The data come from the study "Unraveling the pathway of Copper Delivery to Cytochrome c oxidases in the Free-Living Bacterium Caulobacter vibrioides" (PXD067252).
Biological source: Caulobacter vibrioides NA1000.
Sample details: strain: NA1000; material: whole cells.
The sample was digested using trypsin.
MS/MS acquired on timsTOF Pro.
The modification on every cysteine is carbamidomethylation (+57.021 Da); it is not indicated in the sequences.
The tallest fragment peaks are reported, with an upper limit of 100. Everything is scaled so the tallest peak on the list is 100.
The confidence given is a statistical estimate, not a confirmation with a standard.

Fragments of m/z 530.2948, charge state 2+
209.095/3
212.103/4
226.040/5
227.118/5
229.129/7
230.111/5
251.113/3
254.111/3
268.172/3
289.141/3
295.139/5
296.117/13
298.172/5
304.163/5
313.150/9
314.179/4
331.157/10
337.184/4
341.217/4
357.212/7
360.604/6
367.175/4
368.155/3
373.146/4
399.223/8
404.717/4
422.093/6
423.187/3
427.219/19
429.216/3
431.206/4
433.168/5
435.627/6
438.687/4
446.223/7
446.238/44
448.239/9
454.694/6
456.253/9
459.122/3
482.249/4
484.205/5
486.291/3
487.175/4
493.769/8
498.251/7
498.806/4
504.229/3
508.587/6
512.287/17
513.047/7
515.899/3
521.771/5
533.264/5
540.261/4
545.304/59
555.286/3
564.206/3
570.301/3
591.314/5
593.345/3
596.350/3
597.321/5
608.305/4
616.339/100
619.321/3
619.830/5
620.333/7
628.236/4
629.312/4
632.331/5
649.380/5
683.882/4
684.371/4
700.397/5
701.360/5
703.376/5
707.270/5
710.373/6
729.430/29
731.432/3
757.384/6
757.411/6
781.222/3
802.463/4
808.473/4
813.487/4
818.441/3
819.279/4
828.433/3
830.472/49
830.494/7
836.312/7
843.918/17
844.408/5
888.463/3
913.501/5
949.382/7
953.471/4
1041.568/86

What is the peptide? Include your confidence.
QTTIAVAAER
Match confidence: 0.99

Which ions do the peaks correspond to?
212.103 (b2-H2O), 230.111 (b2), 304.163 (y2), 313.150 (b3-H2O), 331.157 (b3), 427.219 (b4-NH3), 429.216 (y4-NH3), 446.238 (y4), 498.251 (b5-NH3), 521.771 (p-NH3++), 545.304 (y5), 596.350 (b6-H2O), 597.321 (b6-NH3), 616.339 (y6), 729.430 (y7), 830.472 (y8), 913.501 (y9-H2O)

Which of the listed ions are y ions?
y2, y4, y5, y6, y7 and y8.

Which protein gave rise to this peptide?
Porphobilinogen deaminase (hemC, B8GXG1), residues 233 to 242.

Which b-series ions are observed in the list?
b2 and b3.

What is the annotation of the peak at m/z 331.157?
That's b3 at m/z 331.157, in other words the first 3 residues (QTT), charge 1+.